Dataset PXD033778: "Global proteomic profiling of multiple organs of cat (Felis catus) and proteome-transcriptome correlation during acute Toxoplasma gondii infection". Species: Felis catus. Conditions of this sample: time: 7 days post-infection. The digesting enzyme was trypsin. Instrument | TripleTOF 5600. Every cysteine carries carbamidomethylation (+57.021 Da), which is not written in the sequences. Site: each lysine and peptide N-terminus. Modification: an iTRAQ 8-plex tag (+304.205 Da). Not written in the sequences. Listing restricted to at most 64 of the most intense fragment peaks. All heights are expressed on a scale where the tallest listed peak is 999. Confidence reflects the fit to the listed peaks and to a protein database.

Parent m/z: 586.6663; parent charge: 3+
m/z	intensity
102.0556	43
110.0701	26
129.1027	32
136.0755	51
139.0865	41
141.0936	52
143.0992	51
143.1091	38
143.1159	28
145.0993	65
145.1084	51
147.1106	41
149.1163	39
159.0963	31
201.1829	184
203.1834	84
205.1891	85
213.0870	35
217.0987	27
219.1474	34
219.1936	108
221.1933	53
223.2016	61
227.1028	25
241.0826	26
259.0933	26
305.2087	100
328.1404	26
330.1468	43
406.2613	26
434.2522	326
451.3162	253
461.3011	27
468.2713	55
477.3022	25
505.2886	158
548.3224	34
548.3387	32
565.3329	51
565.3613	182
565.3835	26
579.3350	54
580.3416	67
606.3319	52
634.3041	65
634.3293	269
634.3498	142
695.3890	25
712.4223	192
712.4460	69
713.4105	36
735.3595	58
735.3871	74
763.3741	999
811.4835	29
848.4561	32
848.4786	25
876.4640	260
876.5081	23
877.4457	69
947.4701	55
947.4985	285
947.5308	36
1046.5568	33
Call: EAEELAVFNK [0.99]
PTMs: only the fixed ones | Theoretical neutral mass: 1756.9821 Da | Mass error: -2.8 ppm | Matched intensity: 59% | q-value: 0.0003 | Neutral mass: 1756.977 Da | Residues whose order the peaks leave open: none
Assigned peaks:
m/z 763.3741: b4
m/z 434.2522: b1
m/z 947.4985: b6
m/z 634.3293: b3
m/z 876.4640: b5
m/z 451.3162: y1
m/z 712.4223: y3
m/z 565.3613: y2
m/z 505.2886: b2
m/z 305.2087: tag ion
m/z 606.3319: a3
m/z 102.0556: immonium E
m/z 1046.5568: b7
m/z 548.3387: y2-NH3
m/z 848.4561: a5
m/z 811.4835: y4
m/z 406.2613: a1
m/z 477.3022: a2
m/z 695.3890: y3-NH3